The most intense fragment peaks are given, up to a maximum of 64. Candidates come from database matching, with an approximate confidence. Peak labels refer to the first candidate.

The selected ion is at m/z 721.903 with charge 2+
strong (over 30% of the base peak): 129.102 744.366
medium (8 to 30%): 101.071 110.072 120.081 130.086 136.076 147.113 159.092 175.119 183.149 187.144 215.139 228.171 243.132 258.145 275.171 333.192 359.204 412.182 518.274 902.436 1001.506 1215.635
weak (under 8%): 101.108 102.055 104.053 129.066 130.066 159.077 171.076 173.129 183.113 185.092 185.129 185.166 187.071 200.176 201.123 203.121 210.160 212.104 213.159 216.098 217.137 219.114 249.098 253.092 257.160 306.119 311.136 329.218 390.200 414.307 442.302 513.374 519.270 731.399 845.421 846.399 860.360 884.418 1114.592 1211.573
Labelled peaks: imm Q (101.071) | a1 (101.108) | imm E (102.055) | y1-H2O (129.102) | y1-NH3 (130.086) | y1 (147.113) | imm W (159.092) | a2 (200.176) | b2-H2O (210.160) | b2 (228.171) | internal VGT (258.145) | b3 (329.218) | y2 (333.192) | internal PEGQ (412.182) | a4 (414.307) | b4 (442.302) | y4 (518.274) | y6 (744.366) | y7 (845.421) | y8-H2O (884.418) | y8 (902.436) | y9 (1001.506) | y10 (1114.592) | y11 (1215.635)
Candidate peptides: {"KVTIVGTPEGQWK": "almost certain"}
Modified residues: none | Chemical formula: C66H107N17O19 | Matched intensity: 56% | Cleavages seen: 9 of 12 | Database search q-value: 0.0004 | Protein's organism: Drosophila melanogaster | Observed mass: 1441.791 Da

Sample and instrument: The origin of the sample is Drosophila melanogaster. Sample details: strain: w1118; material: ovary; genotype: wild type (control); time: 3-5 days old; treatment: Nxf3 immunoprecipitation; extract: anti-Nxf3 immunoprecipitate, on-bead trypsin digest. Enzyme used for proteolysis: trypsin. Acquisition: HCD on Q Exactive HF.